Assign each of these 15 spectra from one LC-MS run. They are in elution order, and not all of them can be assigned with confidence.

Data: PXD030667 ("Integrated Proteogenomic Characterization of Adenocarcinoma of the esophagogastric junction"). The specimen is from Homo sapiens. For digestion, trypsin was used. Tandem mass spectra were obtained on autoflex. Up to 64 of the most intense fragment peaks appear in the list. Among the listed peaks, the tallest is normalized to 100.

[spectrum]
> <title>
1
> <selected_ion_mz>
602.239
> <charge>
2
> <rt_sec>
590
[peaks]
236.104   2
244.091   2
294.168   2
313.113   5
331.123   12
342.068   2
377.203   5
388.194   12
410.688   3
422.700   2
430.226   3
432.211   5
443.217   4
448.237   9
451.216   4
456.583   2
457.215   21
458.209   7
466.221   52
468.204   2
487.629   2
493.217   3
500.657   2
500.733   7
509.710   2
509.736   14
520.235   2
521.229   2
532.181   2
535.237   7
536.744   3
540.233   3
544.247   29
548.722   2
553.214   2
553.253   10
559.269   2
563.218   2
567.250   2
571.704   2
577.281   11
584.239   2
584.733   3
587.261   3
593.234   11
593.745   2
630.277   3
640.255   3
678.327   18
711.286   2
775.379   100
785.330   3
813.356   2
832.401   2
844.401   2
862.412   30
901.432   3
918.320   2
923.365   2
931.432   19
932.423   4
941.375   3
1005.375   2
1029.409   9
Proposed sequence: SSS(+79.97)SPTEATEK (prob. 95%)
PTMs: phosphorylation on S3 | Theoretical neutral mass: 1202.4704 Da | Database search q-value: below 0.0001
Fragment assignments:
377.203: y3
448.237: y4
577.281: y5
678.327: y6
775.379: y7
388.194: y7^2
862.412: y8
1029.409: y9
342.068: b3
430.226: y4-18
559.269: y5-18
844.401: y8-18
422.700: y8-18^2
931.432: y9-98
466.221: y9-98^2
509.736: y10-98^2
244.091: b3-98
331.123: b4-98
553.253: precursor-98^2
593.234: precursor-18^2

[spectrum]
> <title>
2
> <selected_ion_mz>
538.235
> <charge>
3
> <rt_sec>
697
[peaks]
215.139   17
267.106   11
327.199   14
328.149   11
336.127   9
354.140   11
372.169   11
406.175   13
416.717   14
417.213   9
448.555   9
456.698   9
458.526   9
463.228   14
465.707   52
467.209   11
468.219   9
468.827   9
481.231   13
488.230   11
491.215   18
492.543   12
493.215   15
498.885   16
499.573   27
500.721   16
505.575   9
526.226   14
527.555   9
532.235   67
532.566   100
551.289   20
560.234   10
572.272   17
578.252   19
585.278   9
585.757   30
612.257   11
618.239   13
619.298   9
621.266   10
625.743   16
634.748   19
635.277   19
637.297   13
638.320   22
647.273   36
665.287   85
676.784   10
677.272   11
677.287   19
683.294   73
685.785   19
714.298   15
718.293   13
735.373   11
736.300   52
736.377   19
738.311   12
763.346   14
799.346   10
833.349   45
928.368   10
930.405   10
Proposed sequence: EIEHSSPPSHS(+79.97)PKT (prob. 95%)
PTMs: phosphorylation on S11 | Theoretical neutral mass: 1611.6930 Da | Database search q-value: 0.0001
Fragment assignments:
736.300: y6
833.349: y7
930.405: y8
465.707: y8^2
621.266: y11^2
685.785: y12^2
683.294: b6
634.748: b11^2
327.199: y3-18
551.289: y5-98
638.320: y6-98
718.293: y6-18
735.373: y7-98
416.717: y8-98^2
456.698: y8-18^2
572.272: y11-98^2
612.257: y11-18^2
676.784: y12-18^2
677.272: y12-17^2
578.252: b5-18
665.287: b6-18
585.757: b11-98^2
625.743: b11-18^2
738.311: b13-18^2
215.139: a2
505.575: precursor-98^3
532.235: precursor-18^3
532.566: precursor-17^3
267.106: internal EH
336.127: internal EHS-18
354.140: internal EHS
714.298: internal PSHS(+79.97)PK

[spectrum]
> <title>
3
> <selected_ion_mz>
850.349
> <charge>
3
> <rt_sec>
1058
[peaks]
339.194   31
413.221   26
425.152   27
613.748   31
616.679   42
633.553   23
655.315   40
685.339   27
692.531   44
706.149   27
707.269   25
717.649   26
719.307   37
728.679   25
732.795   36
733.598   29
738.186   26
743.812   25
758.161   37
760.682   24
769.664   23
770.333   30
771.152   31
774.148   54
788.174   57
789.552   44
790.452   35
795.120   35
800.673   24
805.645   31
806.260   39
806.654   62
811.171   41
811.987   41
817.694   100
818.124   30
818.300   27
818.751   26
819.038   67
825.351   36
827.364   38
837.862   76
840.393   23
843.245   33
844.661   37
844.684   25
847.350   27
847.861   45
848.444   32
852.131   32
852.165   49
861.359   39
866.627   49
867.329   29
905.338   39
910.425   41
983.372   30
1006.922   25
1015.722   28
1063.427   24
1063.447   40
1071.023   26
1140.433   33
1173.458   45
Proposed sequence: RTS(+79.97)PANSSGDSAIASC(+57.02)HDGGSSYGK (prob. 55%); else RTSPANS(+79.97)SGDSAIASC(+57.02)HDGGSSYGK (prob. 20%); else RTSPANSS(+79.97)GDSAIASC(+57.02)HDGGSSYGK (prob. 10%); else RT(+79.97)SPANSSGDSAIASC(+57.02)HDGGSSYGK (prob. 5%)
Positional isomers that this scan does not fully resolve.
Fragment assignments (best match):
770.333: y8
425.152: b3
1140.433: b11
1173.458: b23^2
840.393: b9-98
817.694: precursor-98^3

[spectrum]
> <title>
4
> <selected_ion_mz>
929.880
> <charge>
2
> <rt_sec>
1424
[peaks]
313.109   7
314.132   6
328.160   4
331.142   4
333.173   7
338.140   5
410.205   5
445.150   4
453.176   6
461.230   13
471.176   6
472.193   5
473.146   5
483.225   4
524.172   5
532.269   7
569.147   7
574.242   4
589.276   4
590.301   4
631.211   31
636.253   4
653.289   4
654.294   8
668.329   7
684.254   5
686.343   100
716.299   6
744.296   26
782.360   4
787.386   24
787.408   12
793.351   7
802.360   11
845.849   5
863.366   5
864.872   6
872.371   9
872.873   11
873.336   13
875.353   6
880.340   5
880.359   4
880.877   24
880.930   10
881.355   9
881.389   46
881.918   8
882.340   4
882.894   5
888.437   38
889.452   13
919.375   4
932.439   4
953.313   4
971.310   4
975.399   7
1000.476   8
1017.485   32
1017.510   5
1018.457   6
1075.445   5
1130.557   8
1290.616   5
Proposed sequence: S(+79.97)ASQDC(+57.02)IETTPGAQEGK (prob. 55%); else SAS(+79.97)QDC(+57.02)IETTPGAQEGK (prob. 40%)
Positional isomers that this scan does not fully resolve.
Fragment assignments (best match):
333.173: y3
461.230: y4
532.269: y5
686.343: y7
787.386: y8
888.437: y9
1017.485: y10
1130.557: y11
569.147: b5
971.310: b8
668.329: y7-18
471.176: b5-98
631.211: b6-98
744.296: b7-98
873.336: b8-98
953.313: b8-18
1075.445: b10-98
880.877: precursor-98^2

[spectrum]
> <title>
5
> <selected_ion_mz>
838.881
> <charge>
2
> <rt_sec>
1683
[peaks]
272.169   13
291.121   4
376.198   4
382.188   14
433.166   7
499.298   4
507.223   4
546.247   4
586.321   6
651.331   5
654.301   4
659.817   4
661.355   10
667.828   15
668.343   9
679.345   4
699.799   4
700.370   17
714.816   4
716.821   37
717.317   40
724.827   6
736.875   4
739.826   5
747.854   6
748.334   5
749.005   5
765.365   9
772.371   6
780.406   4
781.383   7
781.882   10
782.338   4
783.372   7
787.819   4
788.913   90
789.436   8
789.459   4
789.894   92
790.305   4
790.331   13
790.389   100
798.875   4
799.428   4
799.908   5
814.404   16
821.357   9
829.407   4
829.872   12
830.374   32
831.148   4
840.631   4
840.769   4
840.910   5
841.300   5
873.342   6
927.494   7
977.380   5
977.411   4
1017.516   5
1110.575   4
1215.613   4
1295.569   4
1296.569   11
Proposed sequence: LMHSNS(+79.97)LNNSNIPR (prob. 70%); else LMHS(+79.97)NSLNNSNIPR (prob. 30%)
Positional isomers that this scan does not fully resolve.
Fragment assignments (best match):
272.169: y2
499.298: y4
586.321: y5
700.370: y6
814.404: y7
927.494: y8
1295.569: y11
716.821: y12^2
782.338: y13^2
382.188: b3
977.380: b8
1110.575: y10-98
667.828: y12-98^2
765.365: b7-98
654.301: b12-98^2
789.894: precursor-98^2
829.872: precursor-18^2
830.374: precursor-17^2
717.317: y12^2+i
790.389: precursor-98^2+i

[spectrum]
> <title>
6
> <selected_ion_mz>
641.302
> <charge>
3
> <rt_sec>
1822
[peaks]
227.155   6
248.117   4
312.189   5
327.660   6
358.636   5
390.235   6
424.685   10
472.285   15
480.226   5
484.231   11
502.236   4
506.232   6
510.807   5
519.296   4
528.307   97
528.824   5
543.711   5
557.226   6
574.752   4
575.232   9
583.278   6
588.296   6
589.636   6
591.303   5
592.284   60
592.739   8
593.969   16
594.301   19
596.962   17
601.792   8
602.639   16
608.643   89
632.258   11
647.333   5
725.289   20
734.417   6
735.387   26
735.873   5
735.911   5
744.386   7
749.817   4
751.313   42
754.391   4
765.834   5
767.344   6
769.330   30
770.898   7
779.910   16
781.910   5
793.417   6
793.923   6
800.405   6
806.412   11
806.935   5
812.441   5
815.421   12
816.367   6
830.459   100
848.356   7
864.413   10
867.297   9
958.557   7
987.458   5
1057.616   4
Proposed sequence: GHAAFTS(+79.97)DPKPTIEVSGK (prob. 55%); else GHAAFT(+79.97)SDPKPTIEVSGK (prob. 40%)
Positional isomers that this scan does not fully resolve.
Fragment assignments (best match):
390.235: y4
830.459: y8
958.557: y9
528.307: y10^2
864.413: y16^2
484.231: b5
867.297: b8
816.367: b15^2
812.441: y8-18
519.296: y10-18^2
744.386: y14-98^2
779.910: y15-98^2
815.421: y16-98^2
248.117: b3-18
769.330: b8-98
608.643: precursor-98^3
312.189: internal PTI

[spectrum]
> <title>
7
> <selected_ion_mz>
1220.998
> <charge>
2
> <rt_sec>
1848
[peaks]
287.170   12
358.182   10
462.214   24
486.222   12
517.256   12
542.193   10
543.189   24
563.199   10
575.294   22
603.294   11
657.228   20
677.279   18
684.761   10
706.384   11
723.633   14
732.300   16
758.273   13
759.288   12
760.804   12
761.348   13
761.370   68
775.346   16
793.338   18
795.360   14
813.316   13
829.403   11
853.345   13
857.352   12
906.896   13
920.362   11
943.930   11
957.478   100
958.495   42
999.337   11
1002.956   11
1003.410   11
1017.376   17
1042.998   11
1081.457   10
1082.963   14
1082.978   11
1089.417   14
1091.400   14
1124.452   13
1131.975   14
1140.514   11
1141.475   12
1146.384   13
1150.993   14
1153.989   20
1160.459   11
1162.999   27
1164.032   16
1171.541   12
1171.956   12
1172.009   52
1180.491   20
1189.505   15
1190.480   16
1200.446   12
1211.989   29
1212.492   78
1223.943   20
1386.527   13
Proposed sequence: EM(+15.99)EHNTVC(+57.02)AAGTS(+79.97)PVGEIGEEK (prob. 85%); else EM(+15.99)EHNTVC(+57.02)AAGT(+79.97)SPVGEIGEEK (prob. 5%)
Positional isomers that this scan does not fully resolve.
PTMs: oxidation on M2, carbamidomethylation on C8 and phosphorylation on S13 | Theoretical neutral mass: 2439.9924 Da | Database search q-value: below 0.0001
Fragment assignments (best match):
462.214: y4
575.294: y5
761.370: y7
957.478: y9
1082.963: y20^2
543.189: b4
657.228: b5
758.273: b6
857.352: b7
1017.376: b8
1386.527: b13-98
1172.009: precursor-98^2
1211.989: precursor-18^2
1212.492: precursor-17^2

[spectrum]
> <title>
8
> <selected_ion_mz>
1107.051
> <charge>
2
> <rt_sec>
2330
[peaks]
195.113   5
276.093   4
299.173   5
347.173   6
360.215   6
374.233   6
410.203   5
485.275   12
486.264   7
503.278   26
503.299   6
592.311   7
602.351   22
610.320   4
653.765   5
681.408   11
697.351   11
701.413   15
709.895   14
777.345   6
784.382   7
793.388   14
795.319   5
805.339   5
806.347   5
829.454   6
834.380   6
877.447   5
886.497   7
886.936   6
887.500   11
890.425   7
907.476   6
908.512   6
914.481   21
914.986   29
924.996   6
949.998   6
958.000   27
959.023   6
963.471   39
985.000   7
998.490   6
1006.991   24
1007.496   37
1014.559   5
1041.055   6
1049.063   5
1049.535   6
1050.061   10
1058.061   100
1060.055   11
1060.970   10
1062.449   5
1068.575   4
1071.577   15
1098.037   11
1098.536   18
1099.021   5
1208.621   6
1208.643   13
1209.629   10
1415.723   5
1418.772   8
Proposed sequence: TVSPGSVS(+79.97)PIHGQGQVVENLK (prob. 98%)
PTMs: phosphorylation on S8 | Theoretical neutral mass: 2212.0889 Da
Fragment assignments:
374.233: y3
503.278: y4
602.351: y5
701.413: y6
886.497: y8
1014.559: y9
1071.577: y10
1208.643: y11
1418.772: y13
709.895: y13^2
793.388: y14^2
963.471: y18^2
1006.991: y19^2
795.319: b8
485.275: y4-18
486.264: y4-17
784.382: y14-18^2
877.447: y16-18^2
914.481: y18-98^2
958.000: y19-98^2
998.490: y19-17^2
610.320: b7-18
697.351: b8-98
907.476: b10-98
985.000: b20-98^2
1058.061: precursor-98^2
1098.037: precursor-18^2
1098.536: precursor-17^2
914.986: y18-98^2+i
1007.496: y19^2+i

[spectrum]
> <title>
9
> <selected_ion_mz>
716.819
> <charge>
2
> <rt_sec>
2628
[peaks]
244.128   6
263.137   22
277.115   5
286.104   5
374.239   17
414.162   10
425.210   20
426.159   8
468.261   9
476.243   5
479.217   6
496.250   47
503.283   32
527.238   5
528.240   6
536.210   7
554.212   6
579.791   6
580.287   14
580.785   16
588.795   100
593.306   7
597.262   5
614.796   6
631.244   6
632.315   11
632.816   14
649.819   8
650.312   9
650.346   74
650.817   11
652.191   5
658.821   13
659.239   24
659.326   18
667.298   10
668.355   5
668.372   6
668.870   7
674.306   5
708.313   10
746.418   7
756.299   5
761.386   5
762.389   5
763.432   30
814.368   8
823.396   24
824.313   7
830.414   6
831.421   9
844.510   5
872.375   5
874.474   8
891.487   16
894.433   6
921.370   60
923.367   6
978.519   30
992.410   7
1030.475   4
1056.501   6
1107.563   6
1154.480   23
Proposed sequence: ASS(+79.97)ESQIFELNK (prob. 90%); else AS(+79.97)SESQIFELNK (prob. 10%)
Positional isomers that this scan does not fully resolve.
PTMs: phosphorylation on S3 | Theoretical neutral mass: 1431.6283 Da
Fragment assignments (best match):
374.239: y3
503.283: y4
650.346: y5
763.432: y6
891.487: y7
978.519: y8
1107.563: y9
244.128: y2-17
874.474: y7-17
588.795: y10-98^2
632.315: y11-98^2
652.191: b6-18
1154.480: b10-18
708.313: precursor-17^2
277.115: internal FE
632.816: y11-98^2+i

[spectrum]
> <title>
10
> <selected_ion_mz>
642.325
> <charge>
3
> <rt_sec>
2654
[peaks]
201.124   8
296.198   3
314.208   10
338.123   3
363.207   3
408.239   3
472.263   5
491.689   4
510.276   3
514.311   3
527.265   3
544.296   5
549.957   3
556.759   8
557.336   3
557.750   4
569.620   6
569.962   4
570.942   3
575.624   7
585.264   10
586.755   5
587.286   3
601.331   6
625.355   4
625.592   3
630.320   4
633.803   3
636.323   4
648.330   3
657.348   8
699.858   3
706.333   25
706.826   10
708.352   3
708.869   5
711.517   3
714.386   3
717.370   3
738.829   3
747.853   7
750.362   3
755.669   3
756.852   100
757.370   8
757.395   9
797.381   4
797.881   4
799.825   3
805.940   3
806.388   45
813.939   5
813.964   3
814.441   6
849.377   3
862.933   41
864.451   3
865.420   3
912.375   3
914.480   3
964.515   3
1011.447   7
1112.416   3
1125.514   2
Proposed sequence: SLLVTELGSSRT(+79.97)PETVR (prob. 50%); else SLLVTELGSS(+79.97)RTPETVR (prob. 20%); else SLLVTELGS(+79.97)SRTPETVR (prob. 20%)
Positional isomers that this scan does not fully resolve.
Fragment assignments (best match):
601.331: y5
556.759: y9^2
585.264: y10^2
706.333: y12^2
756.852: y13^2
806.388: y14^2
862.933: y15^2
575.624: y15^3
201.124: b2
314.208: b3
657.348: y12-98^2
747.853: y13-18^2
757.395: y14-98^2
797.381: y14-18^2
797.881: y14-17^2
813.939: y15-98^2
296.198: b3-18
625.355: b6-18
636.323: precursor-18^3
338.123: internal RT(+79.97)
814.441: y15-98^2+i

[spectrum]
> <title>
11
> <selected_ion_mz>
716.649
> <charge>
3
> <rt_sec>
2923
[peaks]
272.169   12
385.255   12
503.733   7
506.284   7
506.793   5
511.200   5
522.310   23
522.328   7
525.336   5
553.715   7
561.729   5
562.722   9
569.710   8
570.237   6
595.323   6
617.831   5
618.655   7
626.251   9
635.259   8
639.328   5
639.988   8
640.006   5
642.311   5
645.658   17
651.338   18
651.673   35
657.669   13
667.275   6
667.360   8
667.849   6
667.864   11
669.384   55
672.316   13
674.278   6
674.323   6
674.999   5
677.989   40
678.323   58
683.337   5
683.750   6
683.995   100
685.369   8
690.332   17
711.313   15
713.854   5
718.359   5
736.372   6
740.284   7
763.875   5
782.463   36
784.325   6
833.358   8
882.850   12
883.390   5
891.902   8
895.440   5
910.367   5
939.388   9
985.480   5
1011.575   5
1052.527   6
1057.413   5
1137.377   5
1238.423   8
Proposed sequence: RLSS(+79.97)TS(+79.97)SEETQLFHIPR (prob. 20%); else RLSS(+79.97)TSS(+79.97)EETQLFHIPR (prob. 20%); else RLS(+79.97)STS(+79.97)SEETQLFHIPR (prob. 15%); else RLS(+79.97)STSS(+79.97)EETQLFHIPR (prob. 10%); else other (prob. 35%)
Positional isomers that this scan does not fully resolve.
Fragment assignments (best match):
272.169: y2
385.255: y3
522.310: y4
669.384: y5
782.463: y6
1011.575: y8
506.284: y8^2
1137.377: b9
1238.423: b10
683.750: b11^2
740.284: b12^2
763.875: y13-98^2
910.367: b8-98
833.358: b14-98^2
683.995: precursor-98^3

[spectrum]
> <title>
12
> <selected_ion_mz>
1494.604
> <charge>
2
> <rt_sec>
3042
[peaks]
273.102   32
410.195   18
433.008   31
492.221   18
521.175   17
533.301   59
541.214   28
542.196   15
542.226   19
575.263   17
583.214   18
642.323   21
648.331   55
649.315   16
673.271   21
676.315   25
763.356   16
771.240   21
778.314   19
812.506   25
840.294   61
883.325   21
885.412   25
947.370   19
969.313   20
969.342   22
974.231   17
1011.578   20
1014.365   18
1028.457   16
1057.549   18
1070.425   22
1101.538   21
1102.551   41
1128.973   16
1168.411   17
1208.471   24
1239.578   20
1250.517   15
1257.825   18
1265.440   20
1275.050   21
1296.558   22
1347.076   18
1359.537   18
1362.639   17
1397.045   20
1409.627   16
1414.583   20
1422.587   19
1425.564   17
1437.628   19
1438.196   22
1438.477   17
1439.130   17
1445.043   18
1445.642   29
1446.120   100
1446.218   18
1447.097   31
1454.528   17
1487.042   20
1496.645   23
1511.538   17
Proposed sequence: AMDNHSDS(+79.97)EEELAAFC(+57.02)PQLDDSTVAR (prob. 50%); else AMDNHS(+79.97)DSEEELAAFC(+57.02)PQLDDSTVAR (prob. 40%)
Positional isomers that this scan does not fully resolve.
Fragment assignments (best match):
533.301: y5
648.331: y6
763.356: y7
1101.538: y10
1438.477: b12
840.294: b8-98
969.342: b9-98

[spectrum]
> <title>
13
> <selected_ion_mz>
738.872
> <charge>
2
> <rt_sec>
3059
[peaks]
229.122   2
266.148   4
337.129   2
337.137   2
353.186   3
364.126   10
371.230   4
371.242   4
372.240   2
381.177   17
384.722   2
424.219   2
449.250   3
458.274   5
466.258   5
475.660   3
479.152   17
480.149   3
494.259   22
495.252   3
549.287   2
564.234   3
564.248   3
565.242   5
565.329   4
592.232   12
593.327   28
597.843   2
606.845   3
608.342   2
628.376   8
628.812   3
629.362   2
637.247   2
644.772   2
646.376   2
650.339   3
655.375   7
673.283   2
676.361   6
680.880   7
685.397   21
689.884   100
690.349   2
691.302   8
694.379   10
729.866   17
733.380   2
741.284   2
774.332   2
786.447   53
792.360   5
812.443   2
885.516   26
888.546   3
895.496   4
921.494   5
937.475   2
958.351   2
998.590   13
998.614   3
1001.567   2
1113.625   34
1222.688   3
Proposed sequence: S(+79.97)PVDIVTGGISPVR (prob. 99%)
PTMs: phosphorylation on S1 | Theoretical neutral mass: 1475.7385 Da | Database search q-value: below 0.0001
Fragment assignments:
371.242: y3
458.274: y4
628.376: y6
685.397: y7
786.447: y8
885.516: y9
998.590: y10
1113.625: y11
606.845: y12^2
655.375: y13^2
364.126: b3
479.152: b4
592.232: b5
691.302: b6
792.360: b7
384.722: y8-18^2
597.843: y12-18^2
646.376: y13-18^2
266.148: b3-98
381.177: b4-98
494.259: b5-98
593.327: b6-98
673.283: b6-18
694.379: b7-98
774.332: b7-18
921.494: b10-98
689.884: precursor-98^2
729.866: precursor-18^2
371.230: internal IVTG

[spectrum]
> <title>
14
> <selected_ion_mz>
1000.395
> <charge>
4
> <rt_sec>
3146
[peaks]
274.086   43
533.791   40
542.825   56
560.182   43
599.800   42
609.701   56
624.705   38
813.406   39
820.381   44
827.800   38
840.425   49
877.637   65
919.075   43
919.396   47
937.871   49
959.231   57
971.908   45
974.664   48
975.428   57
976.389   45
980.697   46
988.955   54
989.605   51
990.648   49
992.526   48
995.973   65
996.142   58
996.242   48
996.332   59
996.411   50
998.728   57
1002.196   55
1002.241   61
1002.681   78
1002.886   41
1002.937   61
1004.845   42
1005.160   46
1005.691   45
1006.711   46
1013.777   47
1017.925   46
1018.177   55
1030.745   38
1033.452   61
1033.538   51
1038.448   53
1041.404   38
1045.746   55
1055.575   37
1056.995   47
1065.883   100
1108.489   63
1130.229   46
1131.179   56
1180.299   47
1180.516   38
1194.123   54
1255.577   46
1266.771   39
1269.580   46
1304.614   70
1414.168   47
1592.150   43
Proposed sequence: unknown

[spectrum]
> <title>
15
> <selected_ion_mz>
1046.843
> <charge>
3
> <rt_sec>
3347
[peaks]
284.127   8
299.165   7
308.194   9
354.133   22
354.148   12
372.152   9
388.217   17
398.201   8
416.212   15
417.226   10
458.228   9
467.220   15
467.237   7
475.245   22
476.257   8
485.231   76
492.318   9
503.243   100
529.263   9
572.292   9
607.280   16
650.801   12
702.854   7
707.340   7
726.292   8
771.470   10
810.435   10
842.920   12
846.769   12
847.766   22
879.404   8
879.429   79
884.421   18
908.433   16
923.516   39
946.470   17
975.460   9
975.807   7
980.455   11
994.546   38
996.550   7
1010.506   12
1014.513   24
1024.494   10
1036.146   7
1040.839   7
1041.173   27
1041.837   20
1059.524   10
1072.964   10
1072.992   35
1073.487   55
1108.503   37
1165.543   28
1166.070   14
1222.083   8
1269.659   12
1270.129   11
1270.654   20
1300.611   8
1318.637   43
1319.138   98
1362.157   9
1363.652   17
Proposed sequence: ASGSLSPPILAPLS(+79.97)PGAEISPHDLSLESC(+57.02)R (prob. 90%)
PTMs: phosphorylation on S14 and carbamidomethylation on C29 | Theoretical neutral mass: 3137.5104 Da | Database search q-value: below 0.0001
Fragment assignments:
607.280: y10^2
1300.611: y11
650.801: y11^2
707.340: y12^2
884.421: y16^2
1072.992: y19^2
1108.503: y20^2
1270.129: y23^2
1318.637: y24^2
1362.157: y25^2
416.212: b5
503.243: b6
810.435: b9
923.516: b10
994.546: b11
975.460: y18-98^2
1059.524: y20-98^2
1269.659: y24-98^2
398.201: b5-18
485.231: b6-18
388.217: a5
1040.839: precursor-18^3
1041.173: precursor-17^3
308.194: internal PPI
492.318: internal PPILA
1073.487: y19^2+i
1319.138: y24^2+i